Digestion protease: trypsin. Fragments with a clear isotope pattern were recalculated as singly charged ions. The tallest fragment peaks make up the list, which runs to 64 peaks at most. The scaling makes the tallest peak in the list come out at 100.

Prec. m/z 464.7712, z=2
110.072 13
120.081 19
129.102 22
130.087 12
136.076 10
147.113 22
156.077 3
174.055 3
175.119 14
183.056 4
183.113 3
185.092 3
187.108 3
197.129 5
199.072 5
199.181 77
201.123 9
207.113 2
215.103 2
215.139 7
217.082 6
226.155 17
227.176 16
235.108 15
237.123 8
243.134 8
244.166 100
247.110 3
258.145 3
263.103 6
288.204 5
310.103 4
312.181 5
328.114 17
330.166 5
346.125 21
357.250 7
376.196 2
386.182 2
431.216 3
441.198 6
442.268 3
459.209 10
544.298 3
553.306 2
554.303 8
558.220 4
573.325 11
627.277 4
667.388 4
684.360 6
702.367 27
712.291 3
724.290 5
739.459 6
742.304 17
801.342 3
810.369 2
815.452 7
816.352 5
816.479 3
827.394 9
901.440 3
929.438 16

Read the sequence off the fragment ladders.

For precursor m/z 464.7712 and charge 2+: neutral mass 927.528 Da.

y series (read from the C-terminus; start 19.018, water plus a proton):
y1 147.113: +128.095 = K
y2 244.166: +97.053 = P
y3 357.250: +113.084 = L/I
y5 573.325: +216.075 = a gap that fits D + T, or E + S (order open)
y6 702.367: +129.042 = E
y7 815.452: +113.085 = L/I
Difference between MH+ and the last y ion: 113.08 = L/I

The steps fix LLE[216.075 Da]LPK, where a mass stands for residues that they leave open. Read L as L or I.

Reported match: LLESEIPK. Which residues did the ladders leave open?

SE weighs 216.075, for the gap of 216.075.
Calculated mass 927.528 Da; observed 927.528 Da.

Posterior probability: 99%
Peak labels: 129.102 y1-18, 130.087 y1-17, 147.113 y1, 199.072 internal ES-18, 199.181 a2, 215.139 internal LE-28, 217.082 internal ES, 226.155 y2-18, 227.176 b2, 243.134 internal LE, 244.166 y2, 328.114 internal ESE-18, 330.166 internal LES, 346.125 internal ESE, 357.250 y3, 459.209 internal LESE, 573.325 y5, 684.360 y6-18, 702.367 y6, 815.452 y7